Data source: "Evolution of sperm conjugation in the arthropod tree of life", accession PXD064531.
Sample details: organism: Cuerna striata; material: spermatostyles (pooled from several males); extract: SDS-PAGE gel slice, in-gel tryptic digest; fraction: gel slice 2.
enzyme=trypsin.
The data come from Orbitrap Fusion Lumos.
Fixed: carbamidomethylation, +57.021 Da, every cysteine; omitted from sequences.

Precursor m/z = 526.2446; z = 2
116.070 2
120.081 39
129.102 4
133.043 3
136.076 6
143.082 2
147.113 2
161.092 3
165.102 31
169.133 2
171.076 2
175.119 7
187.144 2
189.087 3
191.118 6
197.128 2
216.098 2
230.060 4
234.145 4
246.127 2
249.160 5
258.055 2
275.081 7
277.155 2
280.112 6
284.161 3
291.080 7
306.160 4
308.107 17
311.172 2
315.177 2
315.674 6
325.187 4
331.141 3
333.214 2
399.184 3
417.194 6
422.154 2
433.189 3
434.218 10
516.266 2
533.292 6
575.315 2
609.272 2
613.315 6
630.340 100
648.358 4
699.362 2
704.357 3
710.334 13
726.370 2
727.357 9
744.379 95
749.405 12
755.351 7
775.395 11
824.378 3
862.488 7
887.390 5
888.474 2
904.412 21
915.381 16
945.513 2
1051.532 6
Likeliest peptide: FCNPVQMR (99%)
Chemical formula: C44H70N14O12S2
Monoisotopic mass: 1050.4739 Da
Cleavages seen: 7 of 7
Source protein: PLAT domain-containing protein (g.19233, A0A1B6GEY0)
Location: 450-457
Precursor neutral mass: 1050.475 Da
Order taken from the database: none
Peak identities: 175.119: y1; 306.160: y2; 434.218: y3; 533.292: y4; 630.340: y5; 315.674: y5++; 744.379: y6; 904.412: y7; 308.107: b2; 422.154: b3; 417.194: y3-NH3; 516.266: y4-NH3; 613.315: y5-NH3; 727.357: y6-NH3; 887.390: y7-NH3; 280.112: a2; 169.133: int PV-CO; 197.128: int PV; 275.081: int CN; 311.172: int NPV; 325.187: int PVQ; 120.081: Imm-F; 133.043: Imm-C(cam)